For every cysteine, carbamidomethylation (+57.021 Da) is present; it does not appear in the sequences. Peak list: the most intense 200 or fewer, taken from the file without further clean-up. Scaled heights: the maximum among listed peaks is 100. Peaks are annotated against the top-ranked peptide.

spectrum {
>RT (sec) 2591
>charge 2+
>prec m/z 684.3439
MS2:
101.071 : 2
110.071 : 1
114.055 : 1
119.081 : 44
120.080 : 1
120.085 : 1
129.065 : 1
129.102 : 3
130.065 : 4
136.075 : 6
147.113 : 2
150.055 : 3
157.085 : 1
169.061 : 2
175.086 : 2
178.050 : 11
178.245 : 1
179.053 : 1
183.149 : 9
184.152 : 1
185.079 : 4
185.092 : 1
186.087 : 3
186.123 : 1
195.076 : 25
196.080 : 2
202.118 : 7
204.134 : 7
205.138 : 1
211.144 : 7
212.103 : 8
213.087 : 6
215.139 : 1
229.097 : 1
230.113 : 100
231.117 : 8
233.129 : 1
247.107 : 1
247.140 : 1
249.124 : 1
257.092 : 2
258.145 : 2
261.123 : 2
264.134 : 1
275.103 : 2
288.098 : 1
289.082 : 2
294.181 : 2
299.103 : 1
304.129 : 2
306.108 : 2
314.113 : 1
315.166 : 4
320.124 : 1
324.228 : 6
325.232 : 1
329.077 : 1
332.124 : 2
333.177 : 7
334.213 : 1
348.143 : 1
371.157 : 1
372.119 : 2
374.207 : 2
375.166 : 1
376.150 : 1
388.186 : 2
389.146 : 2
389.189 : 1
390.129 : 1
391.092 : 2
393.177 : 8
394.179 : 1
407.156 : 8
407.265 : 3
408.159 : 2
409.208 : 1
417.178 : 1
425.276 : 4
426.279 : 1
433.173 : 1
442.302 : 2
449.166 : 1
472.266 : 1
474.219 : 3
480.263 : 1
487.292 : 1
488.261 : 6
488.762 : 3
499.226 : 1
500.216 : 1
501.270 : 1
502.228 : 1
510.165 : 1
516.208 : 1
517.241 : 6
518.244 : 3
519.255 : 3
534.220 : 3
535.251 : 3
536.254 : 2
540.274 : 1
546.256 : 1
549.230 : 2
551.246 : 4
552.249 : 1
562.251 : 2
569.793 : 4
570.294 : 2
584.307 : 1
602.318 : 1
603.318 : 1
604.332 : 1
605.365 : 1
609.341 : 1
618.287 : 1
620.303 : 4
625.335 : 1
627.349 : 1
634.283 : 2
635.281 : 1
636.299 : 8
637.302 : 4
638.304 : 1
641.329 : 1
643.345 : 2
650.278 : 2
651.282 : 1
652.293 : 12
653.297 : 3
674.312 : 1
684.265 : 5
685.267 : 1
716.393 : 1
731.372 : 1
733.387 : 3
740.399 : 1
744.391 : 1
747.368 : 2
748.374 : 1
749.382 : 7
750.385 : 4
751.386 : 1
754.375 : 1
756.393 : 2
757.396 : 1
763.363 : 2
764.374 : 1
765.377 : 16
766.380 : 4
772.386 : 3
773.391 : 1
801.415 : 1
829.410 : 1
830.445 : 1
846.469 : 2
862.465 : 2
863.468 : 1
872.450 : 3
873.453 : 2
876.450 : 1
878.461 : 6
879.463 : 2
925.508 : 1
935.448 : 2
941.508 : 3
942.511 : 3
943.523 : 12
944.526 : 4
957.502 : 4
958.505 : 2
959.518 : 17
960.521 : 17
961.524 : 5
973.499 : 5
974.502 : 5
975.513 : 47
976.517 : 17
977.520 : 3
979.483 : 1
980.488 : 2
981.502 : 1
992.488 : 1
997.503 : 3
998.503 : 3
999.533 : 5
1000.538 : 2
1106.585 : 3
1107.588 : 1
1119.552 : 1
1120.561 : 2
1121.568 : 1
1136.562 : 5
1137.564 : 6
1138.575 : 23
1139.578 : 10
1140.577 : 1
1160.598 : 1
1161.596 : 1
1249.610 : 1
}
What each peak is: immonium Q (101.071) | y1-H2O (129.102) | immonium Y (136.075) | y1 (147.113) | internal PI-CO (183.149) | internal PI-CO iso1 (184.152) | y2-H2O (186.123) | a2 (202.118) | y2 (204.134) | y2 iso1 (205.138) | internal PI (211.144) | b2-H2O (212.103) | b2-NH3 (213.087) | internal LT (215.139) | b2 (230.113) | b2 iso1 (231.117) | internal YP-CO (233.129) | internal YP (261.123) | y3-H2O (315.166) | internal TW(diox) (320.124) | internal PIL (324.228) | internal PIL iso1 (325.232) | y3 (333.177) | internal YPI (374.207) | b3-H2O (375.166) | b3-NH3 (376.150) | b3 (393.177) | b3 iso1 (394.179) | internal PILT (425.276) | internal PILT iso1 (426.279) | internal TW(diox)E (449.166) | internal YPIL (487.292) | y8²⁺ (488.261) | y8²⁺ iso1 (488.762) | y4-NH3 (534.220) | y4 (551.246) | y4 iso1 (552.249) | internal LTW(diox)E (562.251) | y9²⁺ (569.793) | y9²⁺ iso1 (570.294) | b5 (603.318) | y5-H2O (634.283) | y5-H2O iso1 (635.281) | internal PILTW(diox) (643.345) | y5 (652.293) | y5 iso1 (653.297) | b6 (716.393) | y6-H2O (747.368) | y6-H2O iso1 (748.374) | y6 (765.377) | y6 iso1 (766.380) | internal PILTW(diox)E (772.386) | internal PILTW(diox)E iso1 (773.391) | y7 (878.461) | y7 iso1 (879.463) | y8-H2O (957.502) | y8-H2O iso1 (958.505) | y8 (975.513) | y8 iso1 (976.517) | y8 iso2 (977.520) | y9-H2O (1120.561) | y9-H2O iso1 (1121.568) | y9 (1138.575) | y9 iso1 (1139.578) | y9 iso2 (1140.577) | y10-NH3 (1249.610)
Peptide: TQYPILTW(diox)EGK
How sure: probable, 90%
Mods: dioxidation on W8 | Theoretical neutral mass: 1366.6769 Da | Cleavages seen: 9 of 10 | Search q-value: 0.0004 | Stretches of unproven order: T1-Q2

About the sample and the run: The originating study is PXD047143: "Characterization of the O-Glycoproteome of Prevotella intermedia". This one is from Prevotella intermedia ATCC 25611 = DSM 20706. Recorded for this sample: strain: ATCC 25611. The protease used was trypsin. The peptides were measured on Orbitrap Fusion Lumos.